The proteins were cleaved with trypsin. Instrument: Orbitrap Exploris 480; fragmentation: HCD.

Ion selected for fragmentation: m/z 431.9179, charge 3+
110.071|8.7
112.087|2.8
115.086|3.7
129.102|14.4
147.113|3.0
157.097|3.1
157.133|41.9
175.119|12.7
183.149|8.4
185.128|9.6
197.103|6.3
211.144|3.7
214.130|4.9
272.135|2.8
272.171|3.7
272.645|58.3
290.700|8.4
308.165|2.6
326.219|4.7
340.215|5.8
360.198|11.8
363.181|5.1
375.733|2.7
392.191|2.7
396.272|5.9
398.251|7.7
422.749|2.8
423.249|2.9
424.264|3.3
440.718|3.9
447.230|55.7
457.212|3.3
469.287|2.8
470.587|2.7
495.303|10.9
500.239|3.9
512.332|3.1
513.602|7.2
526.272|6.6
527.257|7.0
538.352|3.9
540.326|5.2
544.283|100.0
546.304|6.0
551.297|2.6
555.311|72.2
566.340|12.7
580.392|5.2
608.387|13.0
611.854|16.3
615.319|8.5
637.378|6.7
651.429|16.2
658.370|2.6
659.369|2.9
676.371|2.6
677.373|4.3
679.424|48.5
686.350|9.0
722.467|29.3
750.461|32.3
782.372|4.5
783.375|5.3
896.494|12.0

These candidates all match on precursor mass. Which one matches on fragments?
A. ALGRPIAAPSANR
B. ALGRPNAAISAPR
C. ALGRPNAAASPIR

Answer: A

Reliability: 99%
Ions assigned: 175.119 -> y1 +R, 360.198 -> y3 +AN, 447.230 -> y4 +S, 544.283 -> y5 +P, 272.645 -> y5 2+, 615.319 -> y6 +A, 308.165 -> y6 2+, 686.350 -> y7 +A, 896.494 -> y9 +PI, 555.311 -> y11 2+ +GR, 611.854 -> y12 2+ +L, 185.128 -> b2 +AL, 398.251 -> b4 +GR, 495.303 -> b5 +P, 608.387 -> b6 +I, 679.424 -> b7 +A, 340.215 -> b7 2+, 750.461 -> b8 +A, 375.733 -> b8 2+, 424.264 -> b9 2+ +P, 272.135 -> y2-NH3, 526.272 -> y5-H2O, 527.257 -> y5-NH3, 546.304 -> y11-H2O 2+, 157.133 -> a2, 580.392 -> a6, 651.429 -> a7, 722.467 -> a8, 183.149 -> internal PI-CO, 211.144 -> internal PI, 214.130 -> internal GR, 112.087 -> R-NH3 immonium